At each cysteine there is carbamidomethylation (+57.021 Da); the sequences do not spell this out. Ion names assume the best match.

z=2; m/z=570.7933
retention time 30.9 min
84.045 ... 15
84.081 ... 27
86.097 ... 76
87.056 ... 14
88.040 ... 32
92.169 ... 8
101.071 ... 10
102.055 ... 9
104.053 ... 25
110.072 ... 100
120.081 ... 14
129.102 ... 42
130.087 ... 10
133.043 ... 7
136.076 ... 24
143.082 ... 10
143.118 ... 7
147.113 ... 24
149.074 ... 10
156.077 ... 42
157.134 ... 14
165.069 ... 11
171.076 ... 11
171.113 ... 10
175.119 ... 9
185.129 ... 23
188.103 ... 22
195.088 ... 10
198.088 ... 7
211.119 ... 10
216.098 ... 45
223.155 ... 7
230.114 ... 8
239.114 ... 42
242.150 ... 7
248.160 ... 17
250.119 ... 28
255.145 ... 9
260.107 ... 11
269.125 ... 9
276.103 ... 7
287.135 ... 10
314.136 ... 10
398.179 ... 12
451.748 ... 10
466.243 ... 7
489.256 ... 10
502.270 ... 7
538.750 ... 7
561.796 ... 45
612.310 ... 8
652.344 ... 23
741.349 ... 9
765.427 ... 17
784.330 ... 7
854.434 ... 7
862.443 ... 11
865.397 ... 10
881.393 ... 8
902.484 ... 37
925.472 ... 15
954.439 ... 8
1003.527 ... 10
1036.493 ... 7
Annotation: 175.119 (y1), 466.243 (y4), 652.344 (y6), 765.427 (y7), 902.484 (y8), 451.748 (y8²⁺), 1003.527 (y9), 502.270 (y9²⁺), 239.114 (b2), 489.256 (b4), 211.119 (a2), 561.796 (prec-H2O²⁺), 86.097 (immonium L/I), 110.072 (immonium H), 120.081 (immonium F)
Call: HTHLSVSFGR
Est. probability: 90%
PTMs: none | Calculated monoisotopic mass: 1139.5836 Da | Error: -10.1 ppm | Matched intensity: 37% | Measured neutral mass: 1139.572 Da

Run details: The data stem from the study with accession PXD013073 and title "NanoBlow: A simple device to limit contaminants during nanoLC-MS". The sample material stems from Mus musculus. Conditions of this sample: material: brain tryptic digest; dose: 100 ng peptide injected. The protease here was trypsin. Instrument: Q Exactive (fragmentation by HCD).